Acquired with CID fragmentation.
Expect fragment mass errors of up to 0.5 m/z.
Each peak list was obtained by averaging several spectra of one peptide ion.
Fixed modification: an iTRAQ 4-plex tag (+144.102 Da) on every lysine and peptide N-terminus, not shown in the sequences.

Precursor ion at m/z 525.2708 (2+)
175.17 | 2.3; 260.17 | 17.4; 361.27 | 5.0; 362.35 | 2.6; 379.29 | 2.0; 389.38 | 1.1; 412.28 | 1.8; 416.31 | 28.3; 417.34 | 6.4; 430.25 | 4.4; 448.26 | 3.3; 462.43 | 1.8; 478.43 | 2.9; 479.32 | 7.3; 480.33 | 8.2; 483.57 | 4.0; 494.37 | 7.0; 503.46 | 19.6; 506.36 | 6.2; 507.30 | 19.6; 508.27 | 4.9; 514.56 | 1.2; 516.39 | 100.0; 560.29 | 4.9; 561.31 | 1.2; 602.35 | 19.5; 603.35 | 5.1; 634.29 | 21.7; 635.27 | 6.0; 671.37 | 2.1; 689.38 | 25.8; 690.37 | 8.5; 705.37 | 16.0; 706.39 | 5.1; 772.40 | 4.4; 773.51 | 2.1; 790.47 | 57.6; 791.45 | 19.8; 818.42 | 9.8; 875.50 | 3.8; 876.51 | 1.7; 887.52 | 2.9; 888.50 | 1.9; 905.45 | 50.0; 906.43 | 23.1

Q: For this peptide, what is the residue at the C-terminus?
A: Arginine, R.

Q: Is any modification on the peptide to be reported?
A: No reportable modification.

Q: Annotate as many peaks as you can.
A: 175.17 [y1 +R]; 416.31 [y4 +ALG]; 602.35 [y6 +GE]; 689.38 [y7 +S]; 790.47 [y8 +T]; 260.17 [b1 +D]; 361.27 [b2 +T]; 448.26 [b3 +S]; 634.29 [b5 +GE]; 705.37 [b6 +A]; 818.42 [b7 +L]; 875.50 [b8 +G]; 671.37 [y7-H2O]; 772.40 [y8-H2O]; 430.25 [b3-H2O]; 516.39 [precursor-H2O++]; 417.34 [y4 M+1]; 603.35 [y6 M+1]; 635.27 [b5 M+1]; 690.37 [y7 M+1]; 706.39 [b6 M+1]; 773.51 [y8-H2O M+1]; 791.45 [y8 M+1]; 876.51 [b8 M+1]

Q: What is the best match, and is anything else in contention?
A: DTSGEALGR (prob. 0.99)

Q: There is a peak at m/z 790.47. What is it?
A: m/z 790.47 represents y8, namely the last 8 residues (TSGEALGR), charge 1+.

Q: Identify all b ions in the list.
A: b1, b2, b3, b5, b6, b7 and b8.

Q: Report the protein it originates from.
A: Heat shock protein 90-3 (HSP90-3, P51818), residues 162 to 170 (shared; other genes: 1).